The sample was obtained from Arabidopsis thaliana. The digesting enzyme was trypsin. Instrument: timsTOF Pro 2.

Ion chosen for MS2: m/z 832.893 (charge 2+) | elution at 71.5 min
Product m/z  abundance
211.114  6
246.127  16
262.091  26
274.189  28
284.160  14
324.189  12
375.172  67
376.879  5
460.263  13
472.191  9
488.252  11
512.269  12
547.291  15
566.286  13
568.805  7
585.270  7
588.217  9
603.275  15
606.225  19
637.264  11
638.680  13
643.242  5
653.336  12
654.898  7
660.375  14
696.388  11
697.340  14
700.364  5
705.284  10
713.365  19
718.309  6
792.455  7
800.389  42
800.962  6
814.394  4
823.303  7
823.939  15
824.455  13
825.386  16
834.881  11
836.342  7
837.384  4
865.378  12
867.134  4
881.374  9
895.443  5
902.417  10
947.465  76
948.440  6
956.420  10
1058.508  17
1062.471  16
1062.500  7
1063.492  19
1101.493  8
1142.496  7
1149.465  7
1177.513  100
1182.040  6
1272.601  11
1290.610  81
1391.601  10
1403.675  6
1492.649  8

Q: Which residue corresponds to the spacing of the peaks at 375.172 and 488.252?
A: The gap amounts to 113.080; the matching residue is leucine or isoleucine (L/I) at residue mass 113.084.

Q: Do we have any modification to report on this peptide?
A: Yes, modified as follows: carbamidomethylation on C2.

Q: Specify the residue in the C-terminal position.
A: R (arginine).

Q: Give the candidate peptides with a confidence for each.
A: TC[Carbamidomethyl]ILDDFSFYEVR
ID confidence: 99%
Runners-up: nothing close

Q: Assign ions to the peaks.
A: 274.189 y2 | 375.172 b3 | 460.263 a4 | 488.252 b4 | 566.286 y4 | 585.270 b5-H2O | 603.275 b5 | 713.365 y5 | 718.309 b6 | 800.389 y6 | 837.384 a7 | 865.378 b7 | 947.465 y7 | 1062.500 y8 | 1177.513 y9 | 1272.601 y10-H2O | 1290.610 y10 | 1391.601 b11 | 1403.675 y11

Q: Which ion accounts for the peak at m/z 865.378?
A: The ion observed at m/z 865.378 is b7. It represents the first 7 residues (TCILDDF), charge 1+.

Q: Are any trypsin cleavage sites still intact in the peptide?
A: Missed cleavages: none.

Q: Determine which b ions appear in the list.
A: b3, b4, b5, b6, b7 and b11.

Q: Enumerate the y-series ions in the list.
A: y2, y4, y5, y6, y7, y8, y9, y10 and y11.